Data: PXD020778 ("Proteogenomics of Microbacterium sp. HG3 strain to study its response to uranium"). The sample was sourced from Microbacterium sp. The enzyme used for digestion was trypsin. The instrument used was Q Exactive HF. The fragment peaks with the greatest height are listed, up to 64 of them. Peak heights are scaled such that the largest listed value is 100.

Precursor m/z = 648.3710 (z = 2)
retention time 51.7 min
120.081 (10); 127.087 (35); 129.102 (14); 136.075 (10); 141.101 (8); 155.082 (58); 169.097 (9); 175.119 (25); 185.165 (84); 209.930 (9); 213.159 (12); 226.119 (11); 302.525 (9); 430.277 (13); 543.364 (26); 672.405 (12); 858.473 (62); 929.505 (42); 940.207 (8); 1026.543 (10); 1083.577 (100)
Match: LVGPAGEQ(deam)IGVVR
Estimated probability: 0.99
Mods: deamidation on Q8
Molecular formula: C57H98N16O18
Theoretical neutral mass: 1294.7245 Da
Precursor mass error: +2.3 ppm
Share of listed intensity explained: 89%
Backbone bonds with an ion: 8 of 12
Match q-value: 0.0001
Measured neutral mass: 1294.727 Da
Residues the ladder does not order: L1-V2, G6-E7, G10-V12
Ions assigned:
* 175.119 = y1 +R
* 430.277 = y4 +GVV
* 543.364 = y5 +I
* 672.405 = y6 +Q(deam)
* 858.473 = y8 +GE
* 929.505 = y9 +A
* 1026.543 = y10 +P
* 1083.577 = y11 +G
* 213.159 = b2 +LV
* 185.165 = a2
* 127.087 = int. GP-CO
* 141.101 = int. PA-CO
* 155.082 = int. GP
* 169.097 = int. PA
* 226.119 = int. GPA